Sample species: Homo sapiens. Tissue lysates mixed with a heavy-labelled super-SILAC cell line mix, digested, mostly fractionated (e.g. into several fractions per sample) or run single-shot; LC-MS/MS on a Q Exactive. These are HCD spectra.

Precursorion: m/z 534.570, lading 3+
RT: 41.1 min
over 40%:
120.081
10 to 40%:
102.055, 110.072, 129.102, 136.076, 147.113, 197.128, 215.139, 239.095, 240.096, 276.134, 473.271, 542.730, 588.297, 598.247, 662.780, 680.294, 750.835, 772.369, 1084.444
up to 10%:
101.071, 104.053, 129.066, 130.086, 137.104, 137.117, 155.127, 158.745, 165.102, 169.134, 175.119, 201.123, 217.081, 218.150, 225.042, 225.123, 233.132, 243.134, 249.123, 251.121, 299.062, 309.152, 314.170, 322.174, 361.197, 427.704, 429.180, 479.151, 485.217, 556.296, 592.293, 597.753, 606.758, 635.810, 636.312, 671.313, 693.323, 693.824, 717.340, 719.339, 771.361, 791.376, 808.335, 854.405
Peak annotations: {"147.11": "y1+ +K", "218.15": "y2+ +A", "473.27": "y5+ +GPT", "588.30": "y6+ +D", "717.34": "y7+ +E", "854.41": "y8+ +H", "427.70": "y8++", "485.22": "y9++ +N(deam)", "1084.44": "y10+ +D", "542.73": "y10++", "606.76": "y11++ +Q", "680.29": "y12++ +F", "243.13": "b2+ +EI", "129.10": "y1-H2O+", "130.09": "y1-NH3+", "201.12": "y2-NH3+", "597.75": "y11-H2O++", "598.25": "y11-NH3++", "225.12": "b2-H2O+", "102.06": "a1+", "215.14": "a2+", "276.13": "int(FQ)", "101.07": "Imm-Q", "110.07": "Imm-H", "120.08": "Imm-F"}
First choice: EIFQDN(deam)HEDGPTAK, very likely
Molecular formula: C68H100N18O27
Calculated mass: 1600.7005 Da
Share of listed intensity explained: 61%
Backbone bonds with an ion: 10 of 13
Neutral mass: 1600.688 Da
Order taken from the database: E1-I2, G10-T12